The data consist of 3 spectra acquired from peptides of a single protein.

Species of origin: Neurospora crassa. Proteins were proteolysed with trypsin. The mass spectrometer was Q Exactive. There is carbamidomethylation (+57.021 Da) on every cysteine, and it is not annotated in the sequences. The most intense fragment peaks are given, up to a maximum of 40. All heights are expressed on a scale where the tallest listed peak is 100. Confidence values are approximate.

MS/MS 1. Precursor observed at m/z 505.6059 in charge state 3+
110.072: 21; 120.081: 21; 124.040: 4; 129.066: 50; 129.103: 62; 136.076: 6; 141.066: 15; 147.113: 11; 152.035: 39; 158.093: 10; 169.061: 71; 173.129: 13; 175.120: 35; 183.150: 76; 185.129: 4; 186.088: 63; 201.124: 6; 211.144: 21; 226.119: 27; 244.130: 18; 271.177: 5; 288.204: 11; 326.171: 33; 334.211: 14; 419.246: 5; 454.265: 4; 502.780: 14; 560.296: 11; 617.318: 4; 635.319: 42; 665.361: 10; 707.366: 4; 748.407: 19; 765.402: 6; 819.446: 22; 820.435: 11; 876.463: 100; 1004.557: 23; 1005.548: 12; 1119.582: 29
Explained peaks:
| m/z | ion |
|---|---|
| 175.120 | y1 +R |
| 288.204 | y2 +L |
| 419.246 | y3 +M |
| 635.319 | y5 +ES |
| 748.407 | y6 +L |
| 819.446 | y7 +A |
| 876.463 | y8 +G |
| 1004.557 | y9 +K |
| 502.780 | y9++ |
| 1119.582 | y10 +D |
| 560.296 | y10++ |
| 665.361 | y12++ +PL |
| 186.088 | b2 +GQ |
| 271.177 | y2-NH3 |
| 617.318 | y5-H2O |
| 169.061 | b2-NH3 |
| 158.093 | a2 |
| 129.066 | int. GA |
| 183.150 | int. PL-CO |
| 185.129 | int. AL |
| 211.144 | int. PL |
| 226.119 | int. QP |
| 244.130 | int. DK |
| 326.171 | int. PLD |
| 454.265 | int. PLDK |
Shortlist: {"GQPLDKGALESMLR": "confident, 99%"}

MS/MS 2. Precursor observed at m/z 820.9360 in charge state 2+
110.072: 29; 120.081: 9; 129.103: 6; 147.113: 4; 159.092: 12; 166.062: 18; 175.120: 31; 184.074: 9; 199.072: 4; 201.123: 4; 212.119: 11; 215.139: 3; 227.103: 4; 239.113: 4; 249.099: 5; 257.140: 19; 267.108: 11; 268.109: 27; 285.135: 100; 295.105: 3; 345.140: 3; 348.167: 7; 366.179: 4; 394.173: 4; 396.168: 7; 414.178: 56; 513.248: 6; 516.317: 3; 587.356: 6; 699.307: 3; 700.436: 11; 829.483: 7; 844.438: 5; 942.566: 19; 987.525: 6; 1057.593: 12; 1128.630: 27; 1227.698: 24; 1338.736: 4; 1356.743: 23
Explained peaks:
| m/z | ion |
|---|---|
| 175.120 | y1 +R |
| 516.317 | y4 +LLD |
| 587.356 | y5 +A |
| 700.436 | y6 +L |
| 829.483 | y7 +E |
| 942.566 | y8 +I |
| 1057.593 | y9 +D |
| 1128.630 | y10 +A |
| 1227.698 | y11 +V |
| 1356.743 | y12 +E |
| 285.135 | b2 +FH |
| 414.178 | b3 +E |
| 513.248 | b4 +V |
| 699.307 | b6 +AD |
| 1338.736 | y12-H2O |
| 396.168 | b3-H2O |
| 257.140 | a2 |
| 239.113 | int. HE-CO |
| 249.099 | int. HE-H2O |
| 267.108 | int. HE |
| 348.167 | int. HEV-H2O |
| 366.179 | int. HEV |
| 110.072 | H immonium |
| 120.081 | F immonium |
Shortlist: {"FHEVADIELALLDR": "confident, 99%"}

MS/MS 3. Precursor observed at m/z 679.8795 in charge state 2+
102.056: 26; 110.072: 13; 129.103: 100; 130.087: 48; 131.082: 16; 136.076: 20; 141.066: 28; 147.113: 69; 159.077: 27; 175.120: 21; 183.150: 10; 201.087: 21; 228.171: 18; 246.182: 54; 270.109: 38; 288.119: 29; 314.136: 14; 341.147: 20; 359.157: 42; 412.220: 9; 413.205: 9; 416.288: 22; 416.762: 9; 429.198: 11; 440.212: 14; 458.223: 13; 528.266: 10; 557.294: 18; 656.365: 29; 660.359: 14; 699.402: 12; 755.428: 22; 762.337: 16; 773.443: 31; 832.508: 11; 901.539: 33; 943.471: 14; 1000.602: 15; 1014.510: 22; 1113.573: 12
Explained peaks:
| m/z | ion |
|---|---|
| 147.113 | y1 +K |
| 246.182 | y2 +V |
| 416.288 | y4 +AV |
| 660.359 | y6 +ED |
| 773.443 | y7 +L |
| 901.539 | y8 +K |
| 1000.602 | y9 +V |
| 159.077 | b2 +GT |
| 288.119 | b3 +E |
| 359.157 | b4 +A |
| 458.223 | b5 +V |
| 699.402 | b7 +KL |
| 943.471 | b9 +ED |
| 1014.510 | b10 +A |
| 1113.573 | b11 +V |
| 557.294 | b11++ |
| 129.103 | y1-H2O |
| 130.087 | y1-NH3 |
| 228.171 | y2-H2O |
| 755.428 | y7-H2O |
| 141.066 | b2-H2O |
| 270.109 | b3-H2O |
| 341.147 | b4-H2O |
| 440.212 | b5-H2O |
| 131.082 | a2 |
| 201.087 | int. EA |
| 429.198 | int. LEDA |
| 102.056 | E immonium |
Shortlist: {"GTEAVKLEDAVVK": "confident, 99%"}

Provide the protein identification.
glycine--tRNA ligase (NCU00405, Q7RYQ5).

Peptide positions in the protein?
GQPLDKGALESMLR (79-92), GTEAVKLEDAVVK (216-228), FHEVADIELALLDR (357-370).

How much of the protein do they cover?
Together they cover 41 out of 732 residues (6%).